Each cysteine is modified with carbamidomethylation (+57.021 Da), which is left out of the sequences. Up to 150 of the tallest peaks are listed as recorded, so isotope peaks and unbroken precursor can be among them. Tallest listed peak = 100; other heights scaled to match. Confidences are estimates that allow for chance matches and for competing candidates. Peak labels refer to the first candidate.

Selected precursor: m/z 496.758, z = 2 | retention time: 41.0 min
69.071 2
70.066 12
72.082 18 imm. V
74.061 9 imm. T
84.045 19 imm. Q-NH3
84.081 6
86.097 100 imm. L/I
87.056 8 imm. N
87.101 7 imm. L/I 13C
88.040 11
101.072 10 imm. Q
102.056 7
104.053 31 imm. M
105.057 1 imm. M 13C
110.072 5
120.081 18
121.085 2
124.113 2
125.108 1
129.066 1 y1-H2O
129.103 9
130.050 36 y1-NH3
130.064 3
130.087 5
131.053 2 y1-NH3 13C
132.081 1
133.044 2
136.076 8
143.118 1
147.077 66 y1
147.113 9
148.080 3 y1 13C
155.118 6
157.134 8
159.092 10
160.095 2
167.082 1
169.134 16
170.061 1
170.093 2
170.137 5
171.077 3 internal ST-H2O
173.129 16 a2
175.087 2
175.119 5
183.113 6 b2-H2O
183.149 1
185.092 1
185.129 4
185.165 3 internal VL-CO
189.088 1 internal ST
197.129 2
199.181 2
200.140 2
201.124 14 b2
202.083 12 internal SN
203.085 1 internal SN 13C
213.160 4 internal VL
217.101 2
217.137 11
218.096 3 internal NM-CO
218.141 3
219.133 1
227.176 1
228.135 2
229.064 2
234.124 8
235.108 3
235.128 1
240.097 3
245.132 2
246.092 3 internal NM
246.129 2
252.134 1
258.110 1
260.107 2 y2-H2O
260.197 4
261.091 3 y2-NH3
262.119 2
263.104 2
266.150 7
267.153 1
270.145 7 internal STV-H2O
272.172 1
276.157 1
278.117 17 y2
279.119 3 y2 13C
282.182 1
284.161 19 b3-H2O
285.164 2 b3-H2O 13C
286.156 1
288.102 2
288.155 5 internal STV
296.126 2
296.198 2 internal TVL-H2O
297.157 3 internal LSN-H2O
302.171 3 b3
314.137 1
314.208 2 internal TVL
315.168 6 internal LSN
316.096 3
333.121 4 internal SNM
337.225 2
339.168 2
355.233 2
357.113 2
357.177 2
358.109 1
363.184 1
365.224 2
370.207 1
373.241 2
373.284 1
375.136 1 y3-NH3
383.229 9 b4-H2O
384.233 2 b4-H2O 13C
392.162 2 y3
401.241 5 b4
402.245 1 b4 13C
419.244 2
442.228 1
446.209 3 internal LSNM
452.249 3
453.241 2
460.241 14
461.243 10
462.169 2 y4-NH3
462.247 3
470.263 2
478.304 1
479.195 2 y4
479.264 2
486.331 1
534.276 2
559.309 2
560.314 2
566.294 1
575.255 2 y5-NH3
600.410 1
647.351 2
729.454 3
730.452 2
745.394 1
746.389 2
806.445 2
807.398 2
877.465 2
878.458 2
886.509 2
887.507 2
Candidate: LSTVLSNMQ
Reliability: near certain
PTMs: none
Molecular formula: C41H73N11O15S
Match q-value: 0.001

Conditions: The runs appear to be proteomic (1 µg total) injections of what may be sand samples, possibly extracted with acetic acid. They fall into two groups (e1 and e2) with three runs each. The proteins were cleaved with trypsin. Frag. method: HCD.